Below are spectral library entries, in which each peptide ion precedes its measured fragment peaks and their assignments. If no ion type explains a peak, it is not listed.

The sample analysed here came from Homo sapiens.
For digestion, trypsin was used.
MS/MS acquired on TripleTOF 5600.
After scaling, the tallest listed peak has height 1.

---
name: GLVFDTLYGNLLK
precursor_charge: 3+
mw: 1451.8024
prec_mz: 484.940
mz: [260.19,364.15,514.27,544.35,615.32,633.32,707.41,728.41,820.49,921.52,1018.55,1036.58,1183.66]
intensity: [0.24,0.15,0.11,1.00,0.15,0.49,0.56,0.08,0.30,0.11,0.15,0.45,0.31]
label: ["y2","internal FDT","b5-H2O","y5","b6-H2O","b6","y6","b7-H2O","y7","y8","y9-H2O","y9","y10"]
Match confidence: 99%